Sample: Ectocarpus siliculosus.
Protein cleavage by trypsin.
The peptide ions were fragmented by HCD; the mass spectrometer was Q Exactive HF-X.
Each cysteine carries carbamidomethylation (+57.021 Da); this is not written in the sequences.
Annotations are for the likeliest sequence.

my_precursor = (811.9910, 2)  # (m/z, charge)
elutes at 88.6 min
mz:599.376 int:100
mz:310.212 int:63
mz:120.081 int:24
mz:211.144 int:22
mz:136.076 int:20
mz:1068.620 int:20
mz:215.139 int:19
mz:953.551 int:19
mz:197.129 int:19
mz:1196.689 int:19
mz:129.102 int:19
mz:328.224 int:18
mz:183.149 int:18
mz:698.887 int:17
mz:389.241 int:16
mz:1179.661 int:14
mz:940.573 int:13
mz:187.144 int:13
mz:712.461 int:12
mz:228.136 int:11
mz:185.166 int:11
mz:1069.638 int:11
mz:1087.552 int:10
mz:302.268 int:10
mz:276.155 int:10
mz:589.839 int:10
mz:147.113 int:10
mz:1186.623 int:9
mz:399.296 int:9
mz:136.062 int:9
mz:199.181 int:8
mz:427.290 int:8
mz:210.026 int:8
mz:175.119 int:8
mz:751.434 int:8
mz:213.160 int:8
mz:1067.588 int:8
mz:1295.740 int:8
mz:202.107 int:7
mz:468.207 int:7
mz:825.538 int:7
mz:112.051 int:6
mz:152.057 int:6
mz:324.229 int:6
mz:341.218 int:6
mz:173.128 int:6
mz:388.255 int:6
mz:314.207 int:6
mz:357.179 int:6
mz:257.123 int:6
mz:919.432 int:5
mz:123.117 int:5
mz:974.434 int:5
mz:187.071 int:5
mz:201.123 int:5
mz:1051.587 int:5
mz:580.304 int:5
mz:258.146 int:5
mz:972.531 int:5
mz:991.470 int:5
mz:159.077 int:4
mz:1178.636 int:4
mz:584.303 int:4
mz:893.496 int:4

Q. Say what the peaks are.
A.
147.113 → y1 +K
276.155 → y2 +E
389.241 → y3 +L
599.376 → y5 +PI
712.461 → y6 +I
825.538 → y7 +L
940.573 → y8 +D
1068.620 → y9 +Q
1196.689 → y10 +Q
1295.740 → y11 +V
215.139 → b2 +LT
328.224 → b3 +L
427.290 → b4 +V
129.102 → y1-H2O
258.146 → y2-H2O
1179.661 → y10-NH3
589.839 → y10-H2O++
197.129 → b2-H2O
310.212 → b3-H2O
893.496 → b8-H2O
187.144 → a2
399.296 → a4
183.149 → internal IP-CO
185.166 → internal LV-CO
211.144 → internal IP
213.160 → internal LV
228.136 → internal VQ
257.123 → internal QQ
314.207 → internal TLV
324.229 → internal LIP
341.218 → internal LVQ
357.179 → internal QDL

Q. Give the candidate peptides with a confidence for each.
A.
* LTLVQQDLIPILEK (0.99)

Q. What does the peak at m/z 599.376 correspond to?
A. Ion: y5. m/z: 599.376. Corresponds to the last 5 residues (PILEK), charge 1+.